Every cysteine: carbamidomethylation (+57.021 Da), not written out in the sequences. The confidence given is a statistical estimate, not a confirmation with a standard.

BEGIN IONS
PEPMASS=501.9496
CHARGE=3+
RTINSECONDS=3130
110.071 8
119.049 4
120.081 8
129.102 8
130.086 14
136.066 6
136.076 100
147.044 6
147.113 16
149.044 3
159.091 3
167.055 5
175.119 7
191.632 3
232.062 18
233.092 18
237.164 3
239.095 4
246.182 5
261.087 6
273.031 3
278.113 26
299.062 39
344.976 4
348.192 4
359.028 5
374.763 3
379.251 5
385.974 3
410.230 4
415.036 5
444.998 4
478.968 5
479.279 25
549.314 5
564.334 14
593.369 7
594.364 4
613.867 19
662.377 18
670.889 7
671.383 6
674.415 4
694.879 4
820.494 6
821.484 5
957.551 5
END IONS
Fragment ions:
147.113 y1 +K
246.182 y2 +V
593.369 y5 +LAY
820.494 y7 +NL
957.551 y8 +H
479.279 y8^2+
564.334 y10^2+ +GI
613.867 y11^2+ +V
670.889 y12^2+ +N
278.113 b2 +YN
129.102 y1-18
130.086 y1-17
662.377 y12-17^2+
261.087 b2-17
348.192 internal LAY
110.071 imm(H)
136.076 imm(Y)
Top candidate: YNVGIHNLLAYVK (confident, 99%)
Elemental formula: C71H110N18O18; Precursor error: +1.6 ppm; Explained intensity: 59%; Cleavages seen: 8 of 12; From protein: Protein IFIT1 homolog B (IFIT1B, Q5T764); Taxon: Homo sapiens; Observed mass: 1502.827 Da; Residues whose order the peaks leave open: G4-I5, N7-L8, L9-Y11

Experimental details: Species: Homo sapiens. Proteins were proteolysed with trypsin. Fragmentation: HCD.